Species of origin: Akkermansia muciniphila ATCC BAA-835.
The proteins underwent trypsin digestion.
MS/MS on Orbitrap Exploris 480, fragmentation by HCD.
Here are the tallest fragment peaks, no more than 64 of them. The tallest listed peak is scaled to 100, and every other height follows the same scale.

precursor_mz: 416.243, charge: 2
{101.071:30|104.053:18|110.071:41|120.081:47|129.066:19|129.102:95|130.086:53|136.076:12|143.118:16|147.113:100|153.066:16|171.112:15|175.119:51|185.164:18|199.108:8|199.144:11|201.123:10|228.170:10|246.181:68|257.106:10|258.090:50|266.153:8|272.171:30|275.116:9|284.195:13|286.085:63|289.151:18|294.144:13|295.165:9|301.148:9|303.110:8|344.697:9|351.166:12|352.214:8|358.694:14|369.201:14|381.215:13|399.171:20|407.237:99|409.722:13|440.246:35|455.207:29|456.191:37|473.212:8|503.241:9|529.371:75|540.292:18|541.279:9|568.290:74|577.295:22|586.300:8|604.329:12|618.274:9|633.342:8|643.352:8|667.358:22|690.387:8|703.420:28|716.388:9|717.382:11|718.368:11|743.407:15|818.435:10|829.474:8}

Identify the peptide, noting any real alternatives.
QC[+71.0371]LGIVK - 0.90

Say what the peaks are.
147.11 → y1
407.24 → precursor-H2O++
129.10 → y1-H2O
529.37 → y5
568.29 → b5-H2O
246.18 → y2
286.09 → b2-NH3
130.09 → y1-NH3
456.19 → b4-NH3
101.07 → a1
455.21 → b4-H2O
703.42 → y6
667.36 → b6-H2O
399.17 → b3-NH3
143.12 → int. LG-CO
171.11 → int. LG
284.20 → int. LGI
228.17 → y2-H2O
275.12 → a2
303.11 → b2
473.21 → b4
352.21 → y6++
586.30 → b5

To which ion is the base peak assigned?
The signal at m/z 147.113 is annotated y1: the last residue (K), charge 1+.

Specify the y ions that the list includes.
y1, y2, y5 and y6.

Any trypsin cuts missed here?
Zero.

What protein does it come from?
Threonine--tRNA ligase (thrS, B2UMJ4), residues 385 to 391.